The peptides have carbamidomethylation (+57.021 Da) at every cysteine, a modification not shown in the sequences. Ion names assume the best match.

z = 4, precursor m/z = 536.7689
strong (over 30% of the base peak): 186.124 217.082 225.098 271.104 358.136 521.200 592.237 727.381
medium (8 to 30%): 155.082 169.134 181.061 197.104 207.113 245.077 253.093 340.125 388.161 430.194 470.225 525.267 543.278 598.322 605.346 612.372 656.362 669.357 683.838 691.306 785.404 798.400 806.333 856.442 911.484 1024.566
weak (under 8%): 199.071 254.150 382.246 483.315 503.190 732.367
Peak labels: y2+ +HD = 271.10; y3+ +S = 358.14; y4+ +Y = 521.20; y5+ +A = 592.24; y6+ +V = 691.31; y7+ +D = 806.33; b2+ +DE = 245.08; b4+ +GK = 430.19; b5+ +L = 543.28; b6+ +L = 656.36; b7+ +E = 785.40; b8+ +A = 856.44; b14++ = 727.38; y2-H2O+ = 253.09; y3-H2O+ = 340.13; y4-H2O+ = 503.19; b5-H2O+ = 525.27; a2+ = 217.08; internal-GP = 155.08; internal-GK = 186.12; internal-SH-CO = 197.10; internal-SH = 225.10; internal-GPV = 254.15; internal-KGPV = 382.25; internal-YSH = 388.16
Putative peptide: DEGKLLEAKGPVTDVAYSHD
Est. probability: 0.99
Elemental formula: C93H146N24O34 | Precursor mass error: +1.5 ppm | Share of listed intensity explained: 80% | Bonds covered: 12 of 19 | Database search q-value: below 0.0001 | Protein: WD repeat-containing protein 1 (Wdr1, O88342) | Protein positions: 481-500 | Protein's organism: Mus musculus | Observed mass: 2143.046 Da | Order not shown by the fragments: D1-E2, G3-K4, K9-T13, H19-D20

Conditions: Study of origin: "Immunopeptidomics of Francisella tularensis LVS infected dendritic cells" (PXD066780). Take into account that no protease digestion was applied to these peptides. Note that the instrument was Q Exactive.